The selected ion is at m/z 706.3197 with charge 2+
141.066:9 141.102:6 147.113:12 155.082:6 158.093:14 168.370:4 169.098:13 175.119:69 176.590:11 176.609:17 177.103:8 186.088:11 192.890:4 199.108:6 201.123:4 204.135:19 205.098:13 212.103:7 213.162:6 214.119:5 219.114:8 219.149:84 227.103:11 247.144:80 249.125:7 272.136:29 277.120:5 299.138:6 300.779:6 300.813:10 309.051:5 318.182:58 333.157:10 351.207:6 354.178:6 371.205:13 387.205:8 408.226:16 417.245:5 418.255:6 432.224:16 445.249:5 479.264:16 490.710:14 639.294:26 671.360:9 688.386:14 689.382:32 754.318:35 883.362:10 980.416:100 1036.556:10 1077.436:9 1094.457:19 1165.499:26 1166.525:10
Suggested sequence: VFANPEDC[Carbamidomethyl]AGFGK, 99%
Calculated monoisotopic mass: 1410.6238 Da | Cleavages seen: 11 of 12 | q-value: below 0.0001 | Neutral mass: 1410.625 Da | Residues the ladder does not order: V1-F2
Peak identities:
  147.11 y1
  204.14 y2
  351.21 y3
  408.23 y4
  479.26 y5
  639.29 y6
  754.32 y7
  883.36 y8
  980.42 y9
  490.71 y9^2+
  1094.46 y10
  1165.50 y11
  247.14 b2
  318.18 b3
  432.22 b4
  1077.44 y10-NH3
  219.15 a2
  158.09 internal AN-CO
  177.10 internal GF-CO
  186.09 internal AN
  199.11 internal PE-CO
  205.10 internal GF
  212.10 internal NP
  219.11 internal FA
  227.10 internal PE
  333.16 internal FAN

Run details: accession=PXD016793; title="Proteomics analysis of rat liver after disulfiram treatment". Sample origin: Rattus norvegicus. Recorded for this sample: strain: Sprague-Dawley; material: liver; treatment: none (standard diet alone); dose: 0 mg/kg body weight; medium: standard diet; time: 12 weeks. The proteins had been digested by trypsin. Instrument: Q Exactive (fragmentation by HCD).